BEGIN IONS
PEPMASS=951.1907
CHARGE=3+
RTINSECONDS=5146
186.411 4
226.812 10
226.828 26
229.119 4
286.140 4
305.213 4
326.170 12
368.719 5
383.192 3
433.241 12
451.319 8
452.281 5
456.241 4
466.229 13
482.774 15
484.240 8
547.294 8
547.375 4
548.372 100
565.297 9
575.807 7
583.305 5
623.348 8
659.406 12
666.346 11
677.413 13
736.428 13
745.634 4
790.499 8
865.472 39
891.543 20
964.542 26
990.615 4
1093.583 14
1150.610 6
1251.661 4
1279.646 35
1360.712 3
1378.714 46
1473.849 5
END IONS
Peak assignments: {"y1": 451.319, "y2": 548.372, "y3": 677.413, "y4": 790.499, "y5": 891.543, "y6": 990.615, "y11": 1473.849, "b1": 452.281, "b3": 623.348, "b4": 736.428, "b5": 865.472, "b6": 964.542, "b7": 1093.583, "b8": 1150.610, "b9": 1279.646, "b10": 1378.714, "y3-H2O": 659.406, "b10-H2O": 1360.712, "EV internal": 229.119, "VEG internal": 286.140, "EVP internal": 326.170, "GEVP internal": 383.192, "NLEV internal": 456.241, "PLDGT internal": 484.240, "PLDGTV internal": 583.305, "tag ion": 305.213}
Proposed sequence: [+304.2071]-FGNLEVEGEVPLDGTVTLEPK[+304.2071]
ID confidence: 0.99
Mods: a TMTpro tag on the N-terminus and a TMTpro tag on K21; Chemical formula: C116[13C]14H209N25[15N]4O41; Bond coverage: 15 of 20; Protein's organism: Bdellovibrio bacteriovorus; Observed mass: 2850.550 Da; Order not shown by the fragments: G2-N3, P11-T15

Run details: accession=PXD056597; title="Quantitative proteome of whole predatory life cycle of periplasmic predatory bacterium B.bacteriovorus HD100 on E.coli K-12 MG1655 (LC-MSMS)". The sample originates from Bdellovibrio bacteriovorus HD100. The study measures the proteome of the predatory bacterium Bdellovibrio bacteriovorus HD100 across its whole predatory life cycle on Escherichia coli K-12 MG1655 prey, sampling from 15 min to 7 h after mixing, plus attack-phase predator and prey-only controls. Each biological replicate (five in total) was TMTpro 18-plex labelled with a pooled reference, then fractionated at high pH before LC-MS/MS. Sample details: strain: HD100 and K-12 MG1655; material: cell pellet; genotype: wild type; medium: Ca/HEPES buffer. The digestion used trypsin. Run on Orbitrap Fusion Lumos.